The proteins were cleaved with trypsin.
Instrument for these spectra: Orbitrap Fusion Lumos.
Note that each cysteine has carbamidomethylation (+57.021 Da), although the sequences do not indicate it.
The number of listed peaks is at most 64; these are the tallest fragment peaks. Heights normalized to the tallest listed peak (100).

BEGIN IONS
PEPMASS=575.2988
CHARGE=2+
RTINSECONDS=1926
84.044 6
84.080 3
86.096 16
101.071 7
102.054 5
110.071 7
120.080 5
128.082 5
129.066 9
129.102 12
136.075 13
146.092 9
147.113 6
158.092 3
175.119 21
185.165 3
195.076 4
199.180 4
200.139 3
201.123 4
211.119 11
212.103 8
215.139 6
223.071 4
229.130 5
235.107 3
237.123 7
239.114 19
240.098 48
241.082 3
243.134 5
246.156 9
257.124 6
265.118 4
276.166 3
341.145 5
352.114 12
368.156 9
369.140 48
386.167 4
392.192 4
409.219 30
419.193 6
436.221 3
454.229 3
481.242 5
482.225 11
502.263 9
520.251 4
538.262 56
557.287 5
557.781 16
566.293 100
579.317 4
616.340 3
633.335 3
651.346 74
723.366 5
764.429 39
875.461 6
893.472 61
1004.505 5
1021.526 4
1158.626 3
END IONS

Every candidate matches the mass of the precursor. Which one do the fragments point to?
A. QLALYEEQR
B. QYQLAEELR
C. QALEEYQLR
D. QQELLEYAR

(D)
Series b and y, matched ions: 2 for A, 2 for B, 3 for C and 10 for D.

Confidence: 99%
Assigned peaks: {"immonium E-H2O": 84.04, "immonium L/I": 86.10, "a1": 101.07, "immonium E": 102.05, "immonium Y": 136.08, "y1-NH3": 158.09, "y1": 175.12, "int(EL-CO)": 215.14, "a2": 229.13, "int(YA)": 235.11, "b2-H2O": 239.11, "b2-NH3": 240.10, "int(EL)": 243.13, "y2": 246.16, "b2": 257.12, "b3-H2O": 368.16, "b3-NH3": 369.14, "b3": 386.17, "y3-NH3": 392.19, "y3": 409.22, "b4-H2O": 481.24, "b4-NH3": 482.23, "y8-H2O 2+": 502.26, "y4-H2O": 520.25, "y4": 538.26, "precursor-H2O 2+": 566.29, "y5-H2O": 633.34, "y5": 651.35, "b6-H2O": 723.37, "y6": 764.43, "y7-H2O": 875.46, "y7": 893.47, "y8-NH3": 1004.51, "y8": 1021.53}